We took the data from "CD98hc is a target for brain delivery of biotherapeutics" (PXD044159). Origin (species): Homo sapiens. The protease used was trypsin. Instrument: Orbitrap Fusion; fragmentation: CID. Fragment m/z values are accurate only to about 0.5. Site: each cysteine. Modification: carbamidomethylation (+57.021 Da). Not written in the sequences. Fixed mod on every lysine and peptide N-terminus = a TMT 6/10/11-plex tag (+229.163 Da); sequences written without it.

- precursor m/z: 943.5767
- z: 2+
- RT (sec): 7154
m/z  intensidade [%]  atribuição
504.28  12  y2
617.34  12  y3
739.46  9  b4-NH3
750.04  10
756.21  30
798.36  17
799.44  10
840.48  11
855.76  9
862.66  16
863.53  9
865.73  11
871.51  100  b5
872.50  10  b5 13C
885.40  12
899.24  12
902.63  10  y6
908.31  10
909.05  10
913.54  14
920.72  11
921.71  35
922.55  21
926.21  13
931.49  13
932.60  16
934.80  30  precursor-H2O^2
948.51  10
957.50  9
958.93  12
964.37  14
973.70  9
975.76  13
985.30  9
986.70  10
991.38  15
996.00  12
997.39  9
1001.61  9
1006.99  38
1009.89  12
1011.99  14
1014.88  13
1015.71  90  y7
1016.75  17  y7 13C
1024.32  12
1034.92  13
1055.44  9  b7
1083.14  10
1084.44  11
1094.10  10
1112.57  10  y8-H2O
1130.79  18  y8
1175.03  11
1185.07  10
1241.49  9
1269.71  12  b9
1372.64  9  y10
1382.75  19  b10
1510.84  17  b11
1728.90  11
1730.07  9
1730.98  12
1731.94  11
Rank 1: QRLEDLATLIQK
Match confidence: confident, 99%
PTMs: only the fixed ones | Chemical formula: C78[13C]8H150N20[15N]2O24 | Calculated mass: 1885.1402 Da | Error: -0.7 ppm | From protein: Unconventional myosin-Ib (MYO1B, O43795) | Protein positions: 702-713 | Protein's organism: Homo sapiens | Precursor neutral mass: 1885.139 Da | Stretches of unproven order: Q1-R2, L3-E4, T8-L9